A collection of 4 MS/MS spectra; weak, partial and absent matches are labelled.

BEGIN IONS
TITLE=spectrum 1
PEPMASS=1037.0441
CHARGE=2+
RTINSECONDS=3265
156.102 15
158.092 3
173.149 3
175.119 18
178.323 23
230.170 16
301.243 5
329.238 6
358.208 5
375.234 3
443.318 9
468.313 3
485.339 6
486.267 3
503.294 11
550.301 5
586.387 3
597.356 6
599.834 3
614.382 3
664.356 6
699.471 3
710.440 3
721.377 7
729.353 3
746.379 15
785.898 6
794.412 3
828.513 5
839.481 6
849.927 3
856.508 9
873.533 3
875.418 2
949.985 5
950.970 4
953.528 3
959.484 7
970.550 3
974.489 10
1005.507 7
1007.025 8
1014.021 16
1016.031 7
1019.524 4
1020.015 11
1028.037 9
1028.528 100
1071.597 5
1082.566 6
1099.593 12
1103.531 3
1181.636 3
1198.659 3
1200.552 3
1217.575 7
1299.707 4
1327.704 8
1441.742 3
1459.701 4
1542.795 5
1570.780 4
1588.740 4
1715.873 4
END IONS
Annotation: 175.119: y1, 375.234: y2, 503.294: y3, 746.379: y5, 875.418: y6, 974.489: y7, 1103.531: y8, 1217.575: y9, 1459.701: y11, 1588.740: y12, 329.238: b1, 485.339: b2, 614.382: b3, 856.508: b5, 970.550: b6, 1099.593: b7, 550.301: b7^2+, 1198.659: b8, 599.834: b8^2+, 1327.704: b9, 664.356: b9^2+, 1441.742: b10, 721.377: b10^2+, 1570.780: b11, 785.898: b11^2+, 849.927: b12^2+, 949.985: b13^2+, 158.092: y1-NH3, 358.208: y2-NH3, 486.267: y3-NH3, 729.353: y5-NH3, 1200.552: y9-NH3, 468.313: b2-NH3, 597.356: b3-NH3, 710.440: b4-NH3, 839.481: b5-NH3, 953.528: b6-NH3, 1082.566: b7-NH3, 1181.636: b8-NH3, 301.243: a1, 586.387: a3, 828.513: a5, 1071.597: a7, 1299.707: a9, 1542.795: a11, 1028.037: p-H2O^2+, 1028.528: p-NH3^2+, 230.170: cleaved tag
Matches:
1. [TMT6plex]-VRELENEVENEQK[Lactyl]R | 75%
2. another sequence or form | 25%

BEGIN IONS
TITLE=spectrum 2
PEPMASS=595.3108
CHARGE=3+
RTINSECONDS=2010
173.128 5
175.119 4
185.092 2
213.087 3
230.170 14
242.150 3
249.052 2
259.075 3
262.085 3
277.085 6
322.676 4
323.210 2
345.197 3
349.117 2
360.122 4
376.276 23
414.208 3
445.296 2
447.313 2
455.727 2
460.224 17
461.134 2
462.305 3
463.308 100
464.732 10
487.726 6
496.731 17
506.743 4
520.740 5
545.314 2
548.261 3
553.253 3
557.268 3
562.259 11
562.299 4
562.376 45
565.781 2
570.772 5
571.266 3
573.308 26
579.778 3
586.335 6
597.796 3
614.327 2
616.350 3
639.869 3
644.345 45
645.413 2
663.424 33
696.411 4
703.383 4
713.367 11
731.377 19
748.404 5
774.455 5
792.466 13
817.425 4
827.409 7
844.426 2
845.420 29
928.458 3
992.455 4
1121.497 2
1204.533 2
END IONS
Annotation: 376.276: y1, 463.308: y2, 562.376: y3, 663.424: y4, 792.466: y5, 345.197: b1, 460.224: b2, 573.308: b3, 644.345: b4, 731.377: b5, 845.420: b6, 992.455: b7, 1121.497: b8, 445.296: y2-H2O, 645.413: y4-H2O, 323.210: y4-H2O^2+, 774.455: y5-H2O, 597.796: y9-NH3^2+, 713.367: b5-H2O, 827.409: b6-H2O, 928.458: b7-CH4SO, 1204.533: b9-H2O, 545.314: a3, 616.350: a4, 703.383: a5, 817.425: a6, 259.075: internal M[Oxidation]E-H2O, 262.085: internal NM[Oxidation], 277.085: internal M[Oxidation]E, 349.117: internal SNM[Oxidation], 230.170: cleaved tag
Matches:
1. [TMT6plex]-DDLASNM[Oxidation]ETVSK[TMT6plex] | 99%

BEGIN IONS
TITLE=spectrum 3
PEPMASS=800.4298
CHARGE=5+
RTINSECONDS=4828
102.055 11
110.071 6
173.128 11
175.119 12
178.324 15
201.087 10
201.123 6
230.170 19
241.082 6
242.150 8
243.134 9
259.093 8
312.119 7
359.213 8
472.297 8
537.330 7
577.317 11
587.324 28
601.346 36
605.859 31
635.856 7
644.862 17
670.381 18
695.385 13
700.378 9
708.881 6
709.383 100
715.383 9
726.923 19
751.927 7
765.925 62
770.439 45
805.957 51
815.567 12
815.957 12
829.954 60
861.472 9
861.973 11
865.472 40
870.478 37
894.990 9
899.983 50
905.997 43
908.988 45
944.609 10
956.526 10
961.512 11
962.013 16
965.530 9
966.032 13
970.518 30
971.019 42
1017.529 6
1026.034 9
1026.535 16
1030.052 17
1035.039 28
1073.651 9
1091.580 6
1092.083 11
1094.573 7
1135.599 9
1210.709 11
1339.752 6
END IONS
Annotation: 175.119: y1, 815.567: y5, 944.609: y6, 1073.651: y7, 537.330: y7^2+, 1210.709: y8, 605.859: y8^2+, 1339.752: y9, 670.381: y9^2+, 726.923: y10^2+, 770.439: y11^2+, 805.957: y12^2+, 870.478: y13^2+, 905.997: y14^2+, 970.518: y15^2+, 1035.039: y16^2+, 1091.580: y17^2+, 359.213: b1, 472.297: b2, 587.324: b3, 715.383: b4, 601.346: b6^2+, 644.862: b7^2+, 709.383: b8^2+, 765.925: b9^2+, 829.954: b10^2+, 865.472: b11^2+, 908.988: b12^2+, 965.530: b13^2+, 1030.052: b14^2+, 1094.573: b15^2+, 861.472: y13-H2O^2+, 861.973: y13-NH3^2+, 961.512: y15-H2O^2+, 962.013: y15-NH3^2+, 1026.034: y16-H2O^2+, 1026.535: y16-NH3^2+, 635.856: b7-H2O^2+, 700.378: b8-H2O^2+, 899.983: b12-H2O^2+, 956.526: b13-H2O^2+, 173.128: internal SL-CO, 201.087: internal EA, 201.123: internal SL, 241.082: internal EE-H2O, 242.150: internal LQ, 243.134: internal EL, 259.093: internal EE, 102.055: immonium E, 110.071: immonium H, 230.170: cleaved tag, 966.032: b13^2+ isotope, 971.019: y15^2+ isotope, 1092.083: y17^2+ isotope
Matches:
1. [TMT6plex]-Q[Deamidated]IDQEK[TMT6plex]SELQASLEEAEASLEHEEGK[TMT6plex]ILR | 99%

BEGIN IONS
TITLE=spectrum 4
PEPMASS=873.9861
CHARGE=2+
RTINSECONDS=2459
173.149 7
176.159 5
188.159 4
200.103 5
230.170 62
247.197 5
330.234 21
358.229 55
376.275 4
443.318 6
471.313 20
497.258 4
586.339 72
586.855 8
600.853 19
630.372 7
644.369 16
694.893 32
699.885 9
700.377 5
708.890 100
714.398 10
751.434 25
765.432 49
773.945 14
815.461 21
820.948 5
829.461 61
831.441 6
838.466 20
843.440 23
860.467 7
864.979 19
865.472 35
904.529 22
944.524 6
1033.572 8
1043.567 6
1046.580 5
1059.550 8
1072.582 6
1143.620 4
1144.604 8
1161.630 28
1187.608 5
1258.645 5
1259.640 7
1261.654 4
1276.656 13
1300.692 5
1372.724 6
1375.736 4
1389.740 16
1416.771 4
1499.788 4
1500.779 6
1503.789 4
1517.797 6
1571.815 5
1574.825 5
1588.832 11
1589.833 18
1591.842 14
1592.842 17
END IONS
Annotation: 904.529: y6, 1033.572: y7, 1161.630: y8, 1276.656: y9, 1389.740: y10, 358.229: b1, 471.313: b2, 586.339: b3, 714.398: b4, 843.440: b5, 600.853: b6^2+, 644.369: b7^2+, 1416.771: b8, 708.890: b8^2+, 765.432: b9^2+, 829.461: b10^2+, 200.103: y2-H2O, 1143.620: y8-H2O, 1144.604: y8-NH3, 1258.645: y9-H2O, 1259.640: y9-NH3, 1372.724: y10-NH3, 699.885: b8-H2O^2+, 700.377: b8-NH3^2+, 820.948: b10-NH3^2+, 330.234: a1, 443.318: a2, 864.979: p-H2O^2+, 865.472: p-NH3^2+, 230.170: cleaved tag
Matches:
1. [TMT6plex]-QIDQEK[TMT6plex]SELQA | 99%

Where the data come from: Biological source: Mus musculus. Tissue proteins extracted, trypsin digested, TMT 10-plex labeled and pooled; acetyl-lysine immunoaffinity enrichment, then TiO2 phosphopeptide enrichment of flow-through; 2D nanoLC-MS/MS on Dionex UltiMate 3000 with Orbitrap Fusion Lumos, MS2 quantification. Sample details: strain: C57BL/6J; material: quadriceps muscle; extract: TiO2 phosphopeptide enrichment (acetyl-lysine flow-through); sex: male; mixed groups: young, aged, aged + Corylin, pooled reference. The digestion used trypsin. MS used: Orbitrap Fusion Lumos.